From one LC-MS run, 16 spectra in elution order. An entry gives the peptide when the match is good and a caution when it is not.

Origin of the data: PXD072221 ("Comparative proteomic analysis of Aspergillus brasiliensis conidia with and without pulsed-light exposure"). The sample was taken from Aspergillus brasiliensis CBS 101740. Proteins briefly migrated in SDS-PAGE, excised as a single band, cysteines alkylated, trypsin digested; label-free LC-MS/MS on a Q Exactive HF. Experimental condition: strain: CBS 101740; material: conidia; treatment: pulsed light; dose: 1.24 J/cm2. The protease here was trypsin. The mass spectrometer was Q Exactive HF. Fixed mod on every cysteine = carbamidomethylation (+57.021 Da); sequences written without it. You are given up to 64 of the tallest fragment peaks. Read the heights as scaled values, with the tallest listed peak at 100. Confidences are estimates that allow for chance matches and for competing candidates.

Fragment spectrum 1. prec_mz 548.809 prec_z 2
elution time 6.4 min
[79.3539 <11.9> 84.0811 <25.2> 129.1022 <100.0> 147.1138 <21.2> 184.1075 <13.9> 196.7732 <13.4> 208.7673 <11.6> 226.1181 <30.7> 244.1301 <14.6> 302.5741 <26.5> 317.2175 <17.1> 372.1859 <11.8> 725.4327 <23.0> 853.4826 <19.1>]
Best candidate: DKQTGHIGIK, probability 90%
Matched intensity: 77%; Protein match: Superoxide dismutase (ASPBRDRAFT_43960, A0A1L9UH95); Location: 167-176
Ion assignments: 147.1138 [y1], 317.2175 [y3], 725.4327 [y7], 853.4826 [y8], 244.1301 [b2], 372.1859 [b3], 129.1022 [y1-18], 226.1181 [b2-18], 84.0811 [imm. K-17]

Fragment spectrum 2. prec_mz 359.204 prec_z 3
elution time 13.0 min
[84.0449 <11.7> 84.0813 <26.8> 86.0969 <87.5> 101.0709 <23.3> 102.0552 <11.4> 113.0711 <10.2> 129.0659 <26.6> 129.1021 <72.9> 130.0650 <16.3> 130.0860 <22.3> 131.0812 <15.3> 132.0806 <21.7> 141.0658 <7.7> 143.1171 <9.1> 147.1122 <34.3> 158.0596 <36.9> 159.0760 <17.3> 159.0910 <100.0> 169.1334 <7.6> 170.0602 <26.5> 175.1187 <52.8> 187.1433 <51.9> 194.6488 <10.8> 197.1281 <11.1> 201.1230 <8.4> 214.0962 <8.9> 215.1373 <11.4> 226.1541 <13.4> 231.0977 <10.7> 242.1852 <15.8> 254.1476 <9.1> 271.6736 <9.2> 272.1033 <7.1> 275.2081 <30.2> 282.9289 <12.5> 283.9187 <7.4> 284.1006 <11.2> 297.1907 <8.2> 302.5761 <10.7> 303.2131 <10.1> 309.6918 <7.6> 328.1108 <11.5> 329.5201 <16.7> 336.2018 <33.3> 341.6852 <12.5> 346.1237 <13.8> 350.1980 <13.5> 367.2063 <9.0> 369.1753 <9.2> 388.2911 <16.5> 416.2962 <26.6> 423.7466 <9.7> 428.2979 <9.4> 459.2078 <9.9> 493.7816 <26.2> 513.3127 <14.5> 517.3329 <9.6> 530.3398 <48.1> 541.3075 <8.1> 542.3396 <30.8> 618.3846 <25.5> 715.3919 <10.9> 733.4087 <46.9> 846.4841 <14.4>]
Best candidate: AGTLDTEIKK, probability 99%
Matched intensity: 43%; Protein match: CENP-V/GFA domain-containing protein (ASPBRDRAFT_131017, A0A1L9UD32); Location: 97-106
Ion assignments: 147.1122 [y1], 275.2081 [y2], 388.2911 [y3], 194.6488 [y3^2+], 517.3329 [y4], 618.3846 [y5], 309.6918 [y5^2+], 733.4087 [y6], 367.2063 [y6^2+], 846.4841 [y7], 423.7466 [y7^2+], 129.0659 [b2], 129.1021 [y1-18], 130.0860 [y1-17], 715.3919 [y6-18], 493.7816 [y9-18^2+], 101.0709 [a2], 328.1108 [DTE-18 internal], 346.1237 [DTE internal], 459.2078 [LDTE internal], 84.0449 [imm. E-18], 84.0813 [imm. K-17], 86.0969 [imm. L/I], 102.0552 [imm. E]

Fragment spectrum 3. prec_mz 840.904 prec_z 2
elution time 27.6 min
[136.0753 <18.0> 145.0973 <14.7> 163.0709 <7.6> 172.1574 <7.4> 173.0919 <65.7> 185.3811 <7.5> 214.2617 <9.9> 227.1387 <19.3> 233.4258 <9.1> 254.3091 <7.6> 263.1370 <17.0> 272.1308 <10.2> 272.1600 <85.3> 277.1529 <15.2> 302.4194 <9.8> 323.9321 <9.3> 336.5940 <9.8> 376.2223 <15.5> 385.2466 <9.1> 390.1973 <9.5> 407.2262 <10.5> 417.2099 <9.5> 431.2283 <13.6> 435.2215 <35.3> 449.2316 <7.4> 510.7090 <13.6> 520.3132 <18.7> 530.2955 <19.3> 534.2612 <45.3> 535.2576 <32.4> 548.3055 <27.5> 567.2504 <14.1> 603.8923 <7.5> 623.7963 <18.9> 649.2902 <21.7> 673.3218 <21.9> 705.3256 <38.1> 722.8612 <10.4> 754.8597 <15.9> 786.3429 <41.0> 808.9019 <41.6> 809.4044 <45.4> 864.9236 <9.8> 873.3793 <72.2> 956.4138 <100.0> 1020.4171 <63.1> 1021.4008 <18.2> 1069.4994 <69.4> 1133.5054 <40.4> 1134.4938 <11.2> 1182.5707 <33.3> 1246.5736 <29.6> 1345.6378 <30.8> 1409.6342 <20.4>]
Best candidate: TAVYLIM(ox)SHDSSQGR, probability 99%
Matched intensity: 81%; Protein match: Cholesterol oxidase (ASPBRDRAFT_204420, A0A1L9URA2); Location: 532-546
Ion assignments: 534.2612 [y5], 649.2902 [y6], 786.3429 [y7], 873.3793 [y8], 1020.4171 [y9], 510.7090 [y9^2+], 1133.5054 [y10], 567.2504 [y10^2+], 1246.5736 [y11], 623.7963 [y11^2+], 1409.6342 [y12], 705.3256 [y12^2+], 754.8597 [y13^2+], 173.0919 [b2], 272.1600 [b3], 435.2215 [b4], 548.3055 [b5], 956.4138 [y9-64], 1069.4994 [y10-64], 1345.6378 [y12-64], 673.3218 [y12-64^2+], 722.8612 [y13-64^2+], 417.2099 [b4-18], 530.2955 [b5-18], 145.0973 [a2], 407.2262 [a4], 520.3132 [a5], 808.9019 [p-64^2+], 263.1370 [VY internal], 277.1529 [YL internal], 376.2223 [VYL internal], 136.0753 [imm. Y], 809.4044 [p-64^2+ M+1]

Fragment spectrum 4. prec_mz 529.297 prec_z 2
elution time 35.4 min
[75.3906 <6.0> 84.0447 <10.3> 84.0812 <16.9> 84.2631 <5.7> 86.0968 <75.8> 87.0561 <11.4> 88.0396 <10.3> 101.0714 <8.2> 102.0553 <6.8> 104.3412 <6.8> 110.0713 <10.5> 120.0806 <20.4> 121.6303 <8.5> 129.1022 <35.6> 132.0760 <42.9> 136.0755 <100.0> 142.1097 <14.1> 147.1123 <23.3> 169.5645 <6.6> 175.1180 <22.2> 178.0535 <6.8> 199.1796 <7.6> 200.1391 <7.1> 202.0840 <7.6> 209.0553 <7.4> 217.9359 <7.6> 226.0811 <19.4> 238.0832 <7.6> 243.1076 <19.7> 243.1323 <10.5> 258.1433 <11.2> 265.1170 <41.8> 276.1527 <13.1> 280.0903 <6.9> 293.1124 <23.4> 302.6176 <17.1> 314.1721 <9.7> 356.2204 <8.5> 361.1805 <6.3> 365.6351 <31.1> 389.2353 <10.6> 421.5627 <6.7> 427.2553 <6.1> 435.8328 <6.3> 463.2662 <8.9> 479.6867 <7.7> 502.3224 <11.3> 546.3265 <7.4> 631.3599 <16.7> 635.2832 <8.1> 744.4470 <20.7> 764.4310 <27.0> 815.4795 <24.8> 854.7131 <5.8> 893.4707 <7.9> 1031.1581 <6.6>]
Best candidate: NQAIEIIEK, probability 99%
Matched intensity: 43%; Protein match: Phospho-2-dehydro-3-deoxyheptonate aldolase (ASPBRDRAFT_137439, A0A1L9U532); Location: 46-54
Ion assignments: 147.1123 [y1], 276.1527 [y2], 389.2353 [y3], 502.3224 [y4], 631.3599 [y5], 744.4470 [y6], 815.4795 [y7], 243.1076 [b2], 129.1022 [y1-18], 258.1433 [y2-18], 463.2662 [y8-18^2+], 226.0811 [b2-17], 764.4310 [b7-18], 893.4707 [b8-18], 87.0561 [a1], 427.2553 [AIEI internal], 84.0447 [imm. E-18], 84.0812 [imm. K-17], 86.0968 [imm. L/I], 101.0714 [imm. Q], 102.0553 [imm. E]

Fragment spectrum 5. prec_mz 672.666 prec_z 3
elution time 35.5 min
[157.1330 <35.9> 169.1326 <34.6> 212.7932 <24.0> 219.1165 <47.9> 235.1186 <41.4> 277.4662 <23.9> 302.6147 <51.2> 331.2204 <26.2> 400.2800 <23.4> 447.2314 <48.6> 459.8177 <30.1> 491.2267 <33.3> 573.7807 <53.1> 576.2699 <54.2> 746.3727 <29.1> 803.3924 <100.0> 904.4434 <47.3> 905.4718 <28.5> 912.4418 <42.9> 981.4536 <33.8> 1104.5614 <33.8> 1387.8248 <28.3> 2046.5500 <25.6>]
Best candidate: M(ox)VAEGHTVASLTGGIEGSQR, probability 90%
Matched intensity: 53%; Protein match: RNA helicase (ASPBRDRAFT_47350, A0A1L9U831); Location: 338-357
Ion assignments: 447.2314 [y4], 576.2699 [y5], 746.3727 [y7], 803.3924 [y8], 904.4434 [y9], 1104.5614 [y11], 981.4536 [b10-18], 491.2267 [b10-18^2+], 912.4418 [b19-18^2+], 219.1165 [a2]

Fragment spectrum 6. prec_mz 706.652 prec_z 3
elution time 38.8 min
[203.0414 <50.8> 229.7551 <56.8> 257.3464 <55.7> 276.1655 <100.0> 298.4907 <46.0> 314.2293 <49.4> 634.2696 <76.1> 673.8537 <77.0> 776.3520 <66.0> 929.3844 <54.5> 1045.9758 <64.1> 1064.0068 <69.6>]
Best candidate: ADTEHVFEGQDLAAGGEDTR, probability 60%
Ion assignments: 276.1655 [y2], 634.2696 [y6], 776.3520 [y8], 929.3844 [b8]

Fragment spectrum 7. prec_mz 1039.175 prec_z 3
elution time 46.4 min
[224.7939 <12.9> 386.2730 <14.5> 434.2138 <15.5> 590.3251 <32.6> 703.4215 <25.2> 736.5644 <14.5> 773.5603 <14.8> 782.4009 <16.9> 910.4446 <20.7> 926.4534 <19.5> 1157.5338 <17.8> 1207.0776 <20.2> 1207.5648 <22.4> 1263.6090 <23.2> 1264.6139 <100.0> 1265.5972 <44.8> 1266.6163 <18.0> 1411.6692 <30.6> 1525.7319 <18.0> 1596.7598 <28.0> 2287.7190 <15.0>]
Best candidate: GKGSFIITSSM(ox)SGHIANFPQEQTSYNVAK, probability 90%
Matched intensity: 60%; Protein match: L-xylulose reductase (ASPBRDRAFT_46084, A0A1L9UB81); Location: 189-217
Ion assignments: 782.4009 [y7], 1264.6139 [y11], 1411.6692 [y12], 1525.7319 [y13], 1596.7598 [y14], 1207.0776 [y22^2+], 1263.6090 [y23^2+], 590.3251 [b6], 703.4215 [b7], 926.4534 [b18^2+]

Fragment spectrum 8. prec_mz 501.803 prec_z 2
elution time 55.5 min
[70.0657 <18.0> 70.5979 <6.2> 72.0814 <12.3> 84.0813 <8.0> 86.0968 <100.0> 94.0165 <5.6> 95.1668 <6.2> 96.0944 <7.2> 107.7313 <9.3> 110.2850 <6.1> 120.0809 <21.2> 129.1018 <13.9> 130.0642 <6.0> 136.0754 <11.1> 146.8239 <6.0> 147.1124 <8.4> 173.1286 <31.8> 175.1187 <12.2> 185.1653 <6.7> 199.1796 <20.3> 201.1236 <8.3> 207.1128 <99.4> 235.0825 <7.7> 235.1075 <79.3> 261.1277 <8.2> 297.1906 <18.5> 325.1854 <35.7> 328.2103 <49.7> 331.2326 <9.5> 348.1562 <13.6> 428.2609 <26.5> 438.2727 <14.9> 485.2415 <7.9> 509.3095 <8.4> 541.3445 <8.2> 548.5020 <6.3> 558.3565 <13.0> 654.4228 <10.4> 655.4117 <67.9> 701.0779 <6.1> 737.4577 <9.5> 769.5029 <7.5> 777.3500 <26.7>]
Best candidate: SFLPGGIIAK, probability 98%
Matched intensity: 65%; Protein match: NmrA-like domain-containing protein (ASPBRDRAFT_436159, A0A1L9U2R2); Location: 266-275
Ion assignments: 147.1124 [y1], 331.2326 [y3], 558.3565 [y6], 655.4117 [y7], 328.2103 [y7^2+], 235.1075 [b2], 129.1018 [y1-18], 201.1236 [y2-17], 207.1128 [a2], 325.1854 [LPGG internal], 438.2727 [PGGII internal], 509.3095 [PGGIIA internal], 70.0657 [imm. P], 84.0813 [imm. K-17], 86.0968 [imm. L/I], 120.0809 [imm. F]

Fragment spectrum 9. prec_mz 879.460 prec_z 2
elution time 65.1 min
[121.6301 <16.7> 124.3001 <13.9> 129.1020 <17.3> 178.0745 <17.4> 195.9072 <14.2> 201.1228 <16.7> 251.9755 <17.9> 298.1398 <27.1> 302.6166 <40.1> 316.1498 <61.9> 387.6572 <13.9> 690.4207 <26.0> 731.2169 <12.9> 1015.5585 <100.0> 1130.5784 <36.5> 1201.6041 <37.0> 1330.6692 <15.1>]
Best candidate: LSDLQADPNNPLFSVK, probability 90%
Matched intensity: 67%; Protein match: RNA helicase (ASPBRDRAFT_47350, A0A1L9U831); Location: 59-74
Ion assignments: 690.4207 [y6], 1015.5585 [y9], 1130.5784 [y10], 1201.6041 [y11], 201.1228 [b2], 316.1498 [b3], 129.1020 [y1-18], 298.1398 [b3-18]

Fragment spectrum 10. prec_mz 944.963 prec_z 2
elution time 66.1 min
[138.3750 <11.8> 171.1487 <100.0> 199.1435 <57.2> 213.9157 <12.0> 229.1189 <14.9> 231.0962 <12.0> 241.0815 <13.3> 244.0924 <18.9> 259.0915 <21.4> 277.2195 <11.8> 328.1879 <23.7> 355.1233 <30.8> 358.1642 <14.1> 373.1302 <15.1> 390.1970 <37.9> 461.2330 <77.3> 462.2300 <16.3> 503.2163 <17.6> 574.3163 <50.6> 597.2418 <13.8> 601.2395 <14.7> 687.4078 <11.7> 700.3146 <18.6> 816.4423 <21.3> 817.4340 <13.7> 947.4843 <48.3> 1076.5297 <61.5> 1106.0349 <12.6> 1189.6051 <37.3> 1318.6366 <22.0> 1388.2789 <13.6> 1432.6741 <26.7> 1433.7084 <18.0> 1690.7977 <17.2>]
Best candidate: VVEENELEMEIIANEK, probability 99%
Matched intensity: 78%; Protein match: UTP--glucose-1-phosphate uridylyltransferase (ASPBRDRAFT_59659, A0A1L9U4G0); Location: 350-365
Ion assignments: 390.1970 [y3], 461.2330 [y4], 574.3163 [y5], 687.4078 [y6], 816.4423 [y7], 947.4843 [y8], 1076.5297 [y9], 1189.6051 [y10], 1318.6366 [y11], 1432.6741 [y12], 1690.7977 [y14], 199.1435 [b2], 328.1879 [b3], 700.3146 [b6], 171.1487 [a2], 229.1189 [VE internal], 231.0962 [EE-28 internal], 241.0815 [EE-18 internal], 244.0924 [EN internal], 259.0915 [EE internal], 503.2163 [ELEM internal]

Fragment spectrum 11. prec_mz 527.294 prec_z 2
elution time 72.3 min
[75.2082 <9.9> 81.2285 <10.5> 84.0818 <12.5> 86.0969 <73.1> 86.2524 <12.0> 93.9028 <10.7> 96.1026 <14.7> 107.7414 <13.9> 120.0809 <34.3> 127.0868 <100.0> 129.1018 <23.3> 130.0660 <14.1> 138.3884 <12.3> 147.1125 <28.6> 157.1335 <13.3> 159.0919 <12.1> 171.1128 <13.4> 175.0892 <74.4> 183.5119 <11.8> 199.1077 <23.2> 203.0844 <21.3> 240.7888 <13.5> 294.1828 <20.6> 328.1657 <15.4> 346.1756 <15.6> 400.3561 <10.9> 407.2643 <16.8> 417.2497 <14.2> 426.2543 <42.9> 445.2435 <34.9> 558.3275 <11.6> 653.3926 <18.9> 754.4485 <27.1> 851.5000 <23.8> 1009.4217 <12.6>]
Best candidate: AMPTFVLFK, probability 99%
Matched intensity: 64%; Protein match: Thioredoxin (ASPBRDRAFT_193834, A0A1L9UTU1); Location: 75-83
Ion assignments: 147.1125 [y1], 294.1828 [y2], 407.2643 [y3], 754.4485 [y6], 851.5000 [y7], 426.2543 [y7^2+], 203.0844 [b2], 129.1018 [y1-18], 417.2497 [y7-18^2+], 175.0892 [a2], 171.1128 [PT-28 internal], 199.1077 [PT internal], 328.1657 [PTF-18 internal], 346.1756 [PTF internal], 445.2435 [PTFV internal], 558.3275 [PTFVL internal], 84.0818 [imm. K-17], 86.0969 [imm. L/I], 120.0809 [imm. F]

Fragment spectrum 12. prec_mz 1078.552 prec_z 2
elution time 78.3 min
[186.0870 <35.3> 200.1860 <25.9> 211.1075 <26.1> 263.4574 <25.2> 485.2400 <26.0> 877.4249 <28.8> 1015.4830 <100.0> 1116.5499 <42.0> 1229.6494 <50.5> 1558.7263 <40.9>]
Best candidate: ANVEALSLELTPEDVAEVEK, probability 90%
Matched intensity: 63%; Protein match: NADP-dependent oxidoreductase domain-containing protein (ASPBRDRAFT_36649, A0A1L9V0E0); Location: 307-326
Ion assignments: 1015.4830 [y9], 1116.5499 [y10], 1229.6494 [y11], 186.0870 [b2], 485.2400 [b5]

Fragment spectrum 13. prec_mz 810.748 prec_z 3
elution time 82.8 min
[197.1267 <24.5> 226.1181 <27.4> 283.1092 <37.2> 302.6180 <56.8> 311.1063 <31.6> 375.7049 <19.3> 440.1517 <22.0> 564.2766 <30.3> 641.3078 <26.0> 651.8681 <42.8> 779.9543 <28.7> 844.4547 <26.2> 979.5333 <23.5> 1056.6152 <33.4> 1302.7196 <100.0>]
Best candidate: M(ox)YEAFLEEVPLLSSLKPYER, probability 90%
Matched intensity: 59%; Protein match: cAMP-dependent protein kinase regulatory subunit (ASPBRDRAFT_43348, A0A1L9UJU7); Location: 282-301
Ion assignments: 564.2766 [y4], 979.5333 [y8], 1302.7196 [y11], 651.8681 [y11^2+], 311.1063 [b2], 440.1517 [b3], 283.1092 [a2], 197.1267 [VP internal]

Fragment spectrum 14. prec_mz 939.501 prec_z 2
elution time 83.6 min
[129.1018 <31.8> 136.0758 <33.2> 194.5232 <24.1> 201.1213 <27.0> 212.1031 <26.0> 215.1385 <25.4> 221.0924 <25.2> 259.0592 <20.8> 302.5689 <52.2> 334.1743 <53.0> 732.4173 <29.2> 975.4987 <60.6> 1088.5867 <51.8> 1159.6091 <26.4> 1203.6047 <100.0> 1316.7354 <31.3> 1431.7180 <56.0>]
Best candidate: YGLIDIDIQDELITTR, probability 90%
Matched intensity: 64%; Protein match: GH18 domain-containing protein (ASPBRDRAFT_57015, A0A1L9UCC0); Location: 786-801
Ion assignments: 732.4173 [y6], 975.4987 [y8], 1088.5867 [y9], 1203.6047 [y10], 1431.7180 [y12], 221.0924 [b2], 334.1743 [b3], 215.1385 [IT internal], 136.0758 [imm. Y]

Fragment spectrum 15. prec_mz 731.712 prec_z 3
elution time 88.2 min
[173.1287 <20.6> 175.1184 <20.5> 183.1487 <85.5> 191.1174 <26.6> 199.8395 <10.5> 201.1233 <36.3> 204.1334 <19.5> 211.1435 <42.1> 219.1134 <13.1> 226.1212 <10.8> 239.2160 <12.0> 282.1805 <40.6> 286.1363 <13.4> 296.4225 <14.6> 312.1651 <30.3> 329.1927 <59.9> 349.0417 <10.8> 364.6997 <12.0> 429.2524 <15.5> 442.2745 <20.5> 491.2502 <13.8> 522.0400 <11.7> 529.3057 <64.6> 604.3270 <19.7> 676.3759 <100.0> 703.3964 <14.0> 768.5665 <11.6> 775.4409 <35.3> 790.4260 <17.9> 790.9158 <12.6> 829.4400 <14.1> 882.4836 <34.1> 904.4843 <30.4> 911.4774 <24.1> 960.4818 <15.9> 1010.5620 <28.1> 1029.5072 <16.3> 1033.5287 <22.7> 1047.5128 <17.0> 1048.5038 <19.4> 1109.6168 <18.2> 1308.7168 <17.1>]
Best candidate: DLDKPFLMSIEEVFSIPGR, probability 99%
Matched intensity: 57%; Protein match: Elongation factor Tu (ASPBRDRAFT_122169, A0A1L9UQ07); Location: 248-266
Ion assignments: 175.1184 [y1], 329.1927 [y3], 442.2745 [y4], 529.3057 [y5], 676.3759 [y6], 775.4409 [y7], 904.4843 [y8], 1033.5287 [y9], 829.4400 [b7], 960.4818 [b8], 1047.5128 [b9], 312.1651 [y3-17], 1029.5072 [b9-18], 201.1233 [a2], 183.1487 [IP-28 internal], 211.1435 [IP internal]
Probable second peptide in the scan: FAPIALGDVAQVVAHVLTGEGK [z=3] - 204.1334 [y2], 219.1134 [b2], 604.3270 [y6], 703.3964 [y7], 1010.5620 [y10], 1308.7168 [y13]

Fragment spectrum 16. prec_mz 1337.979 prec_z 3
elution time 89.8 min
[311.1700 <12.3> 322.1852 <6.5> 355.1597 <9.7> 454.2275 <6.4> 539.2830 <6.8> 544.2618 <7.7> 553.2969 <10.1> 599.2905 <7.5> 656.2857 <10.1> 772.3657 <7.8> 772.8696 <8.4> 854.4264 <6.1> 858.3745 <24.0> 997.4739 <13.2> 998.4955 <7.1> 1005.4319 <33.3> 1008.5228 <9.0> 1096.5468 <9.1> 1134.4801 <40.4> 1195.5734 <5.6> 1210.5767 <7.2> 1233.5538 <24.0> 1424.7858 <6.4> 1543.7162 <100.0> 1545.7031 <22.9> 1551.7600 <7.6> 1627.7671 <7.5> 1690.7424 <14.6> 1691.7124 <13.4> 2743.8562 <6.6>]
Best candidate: IEVSDPAADVVVENLVIESDNLM(ox)PNVVEFGSDNYFR, probability 90%
Matched intensity: 77%; Protein match: Uncharacterized protein (ASPBRDRAFT_119451, A0A1L9USW0); Location: 505-540
Ion assignments: 322.1852 [y2], 599.2905 [y4], 858.3745 [y7], 1005.4319 [y8], 1134.4801 [y9], 1233.5538 [y10], 1543.7162 [y13], 772.3657 [y13^2+], 1690.7424 [y14], 544.2618 [b5], 997.4739 [b10], 1096.5468 [b11], 1551.7600 [b15], 311.1700 [PNV internal], 355.1597 [DPAA internal], 454.2275 [PAADV internal], 539.2830 [PNVVE internal], 553.2969 [PAADVV internal], 772.8696 [y13^2+ M+1]